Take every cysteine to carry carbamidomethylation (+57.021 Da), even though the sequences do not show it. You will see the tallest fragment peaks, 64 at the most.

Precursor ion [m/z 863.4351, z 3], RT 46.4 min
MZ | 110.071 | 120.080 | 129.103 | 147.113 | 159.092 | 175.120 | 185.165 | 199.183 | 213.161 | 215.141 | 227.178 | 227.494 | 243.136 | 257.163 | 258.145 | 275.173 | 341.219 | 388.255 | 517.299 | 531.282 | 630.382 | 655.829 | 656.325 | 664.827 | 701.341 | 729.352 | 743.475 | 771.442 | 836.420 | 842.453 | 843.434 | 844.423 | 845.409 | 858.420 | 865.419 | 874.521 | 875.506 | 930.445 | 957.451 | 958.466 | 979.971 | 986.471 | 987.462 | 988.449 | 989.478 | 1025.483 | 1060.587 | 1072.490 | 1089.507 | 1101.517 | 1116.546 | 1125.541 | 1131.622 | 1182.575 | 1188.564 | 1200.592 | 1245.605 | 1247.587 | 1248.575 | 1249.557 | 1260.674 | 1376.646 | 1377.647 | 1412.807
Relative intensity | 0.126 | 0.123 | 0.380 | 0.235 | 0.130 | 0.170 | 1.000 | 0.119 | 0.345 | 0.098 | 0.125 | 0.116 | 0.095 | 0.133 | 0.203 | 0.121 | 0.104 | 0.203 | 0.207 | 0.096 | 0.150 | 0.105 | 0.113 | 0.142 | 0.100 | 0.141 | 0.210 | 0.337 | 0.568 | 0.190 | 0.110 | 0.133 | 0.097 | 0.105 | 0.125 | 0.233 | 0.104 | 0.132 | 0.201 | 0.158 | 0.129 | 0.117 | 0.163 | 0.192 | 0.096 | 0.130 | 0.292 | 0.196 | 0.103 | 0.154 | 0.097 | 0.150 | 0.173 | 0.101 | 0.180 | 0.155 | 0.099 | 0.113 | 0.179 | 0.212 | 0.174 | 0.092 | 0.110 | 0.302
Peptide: VIETN[Deamidated]RENDKQEAWMLIELQK (weak, 55%) / VIETNREN[Deamidated]DKQEAWMLIELQK (weak, 40%)
The doubt is over which residue is modified.
From protein: Desmoplakin (DSP, E1BKT9); Residues: 664-684; Neutral mass: 2587.283 Da
Annotation, assuming the first: 185.165 (a2), 129.103 (y1-H2O), 213.161 (b2), 1060.587 (y8), 147.113 (y1), 874.521 (y7), 743.475 (y6), 517.299 (y4), 258.145 (y2-NH3), 388.255 (y3), 957.451 (b8), 1072.490 (b9), 1188.564 (y19 2+), 1260.674 (y10), 1131.622 (y9), 1200.592 (b10), 630.382 (y5), 664.827 (b11 2+), 729.352 (b12 2+), 257.163 (y2-H2O), 159.092 (imm. W), 979.971 (b16 2+), 227.178 (internal LI), 275.173 (y2), 199.183 (internal LI-CO), 656.325 (b11-NH3 2+), 843.434 (b7), 655.829 (b11-H2O 2+), 1182.575 (b10-H2O), 215.141 (internal IE-CO), 243.136 (internal IE)

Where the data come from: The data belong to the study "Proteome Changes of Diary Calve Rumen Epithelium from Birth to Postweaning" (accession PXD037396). Sample: Bos taurus. Experimental condition: strain: Holstein; material: rumen epithelium. Proteins were proteolysed with trypsin. Setup: Q Exactive HF, HCD.